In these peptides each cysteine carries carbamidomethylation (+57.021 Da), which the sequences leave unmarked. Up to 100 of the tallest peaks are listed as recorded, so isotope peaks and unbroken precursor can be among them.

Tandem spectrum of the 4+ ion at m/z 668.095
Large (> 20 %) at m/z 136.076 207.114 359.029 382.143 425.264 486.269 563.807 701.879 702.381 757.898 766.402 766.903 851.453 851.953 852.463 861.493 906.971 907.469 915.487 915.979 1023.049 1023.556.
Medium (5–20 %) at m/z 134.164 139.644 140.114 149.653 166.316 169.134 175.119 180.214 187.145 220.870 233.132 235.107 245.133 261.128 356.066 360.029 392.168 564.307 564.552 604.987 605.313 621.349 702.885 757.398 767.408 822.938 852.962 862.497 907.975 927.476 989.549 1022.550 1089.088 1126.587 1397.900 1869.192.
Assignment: AYM(+15.99)LMTLQGLEYLHQHWILHR (prob. 0.95)
Modified residues: oxidation on M3
Explained intensity: 72%
From protein: Cyclin-dependent kinase 7 (CDK7, P50613)
Location: 116-136
Residues the ladder does not order: A1-Y2, L4-M5, T6-L7, Y12-L13, H16-I18, L19-H20
Fragment ions:
136.076: imm(Y)
175.119: y1
207.114: a2
233.132: internal M(+15.99)L-CO
235.107: b2
245.133: internal LM
261.128: internal M(+15.99)L
382.143: b3
392.168: internal M(+15.99)LM
425.264: y3
563.807: y8^2
564.307: y8^2 13C
701.879: y10^2
702.381: y10^2 13C
702.885: y10^2 13C2
757.398: y11-H2O^2
757.898: y11-NH3^2
766.402: y11^2
766.903: y11^2 13C
767.408: y11^2 13C2
822.938: y12^2
851.453: y13^2
851.953: y13^2 13C
861.493: y6
862.497: y6 13C
906.971: y14-NH3^2
907.469: y14-NH3^2 13C
907.975: y14-NH3^2 13C2
915.487: y14^2
989.549: y7
1022.550: y16^2
1126.587: y8

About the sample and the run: Species of origin: Homo sapiens. Proteins were proteolysed with trypsin. Fragmentation method: HCD.